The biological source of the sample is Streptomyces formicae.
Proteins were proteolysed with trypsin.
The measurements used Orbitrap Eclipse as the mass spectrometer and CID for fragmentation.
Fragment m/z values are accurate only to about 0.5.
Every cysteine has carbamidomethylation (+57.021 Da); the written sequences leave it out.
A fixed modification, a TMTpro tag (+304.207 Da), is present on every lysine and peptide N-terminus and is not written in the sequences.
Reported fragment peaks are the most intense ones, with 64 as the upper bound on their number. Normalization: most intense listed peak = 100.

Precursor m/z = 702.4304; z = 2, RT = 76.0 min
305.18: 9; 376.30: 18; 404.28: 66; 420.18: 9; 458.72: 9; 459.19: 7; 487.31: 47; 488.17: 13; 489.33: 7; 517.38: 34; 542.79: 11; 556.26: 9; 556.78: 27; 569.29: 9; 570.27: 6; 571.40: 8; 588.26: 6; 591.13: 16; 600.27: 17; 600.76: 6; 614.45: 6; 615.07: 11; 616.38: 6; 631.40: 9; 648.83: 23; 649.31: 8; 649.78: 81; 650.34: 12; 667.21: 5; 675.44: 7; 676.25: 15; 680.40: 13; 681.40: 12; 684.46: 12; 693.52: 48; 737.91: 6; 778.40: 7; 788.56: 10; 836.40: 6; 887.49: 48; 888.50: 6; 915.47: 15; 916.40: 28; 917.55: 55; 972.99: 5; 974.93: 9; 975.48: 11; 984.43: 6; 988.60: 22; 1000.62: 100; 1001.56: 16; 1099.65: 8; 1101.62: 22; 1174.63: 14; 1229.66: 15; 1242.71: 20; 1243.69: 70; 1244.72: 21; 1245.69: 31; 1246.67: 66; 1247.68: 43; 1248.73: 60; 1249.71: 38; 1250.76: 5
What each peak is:
y4 487.31
y5 +E 616.38
y8 +GTI 887.49
y9 +I 1000.62
b1 +V 404.28
b2 +I 517.38
b4 +GT 675.44
b5 +I 788.56
b6 +E 917.55
b7 +A 988.60
b8 +I 1101.62
b9 +Q 1229.66
a1 376.30
parent-H2O++ 693.52
y4 isotope 488.17
y8 isotope 888.50
y9 isotope 1001.56
Likeliest peptide: VIGTIEAIQR 99%
Modified residues: only the fixed ones
Theoretical neutral mass: 1402.8469 Da
Explained intensity: 39%
Backbone bonds with an ion: 8 of 9
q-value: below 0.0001
Precursor neutral mass: 1402.846 Da